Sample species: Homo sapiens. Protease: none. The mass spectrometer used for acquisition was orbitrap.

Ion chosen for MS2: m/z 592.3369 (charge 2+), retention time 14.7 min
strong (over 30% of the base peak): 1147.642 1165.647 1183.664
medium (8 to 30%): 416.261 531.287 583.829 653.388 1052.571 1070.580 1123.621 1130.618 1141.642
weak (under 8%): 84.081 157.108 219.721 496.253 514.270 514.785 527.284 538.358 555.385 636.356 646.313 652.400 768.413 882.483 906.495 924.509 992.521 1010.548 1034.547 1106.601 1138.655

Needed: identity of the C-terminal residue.
Leucine or isoleucine [L/I].

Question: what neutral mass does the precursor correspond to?
1182.659 Da = 2 × (m/z − 1.00728).

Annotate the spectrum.
416.261 y3 +RQL
531.287 y4 +D
646.313 y5 +D
538.358 b4
653.388 b5 +D
768.413 b6 +D
924.509 b7 +R
1052.571 b8 +Q
1010.548 y8-NH3
636.356 b5-NH3
906.495 b7-H2O
1034.547 b8-H2O
583.829 parent-NH3(2+)
1183.664 parent
84.081 immonium K-NH3

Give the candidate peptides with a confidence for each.
  RPKRDDRQL (secure)

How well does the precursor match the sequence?
That is an error of +0.9 ppm, since the calculated m/z is 592.3364.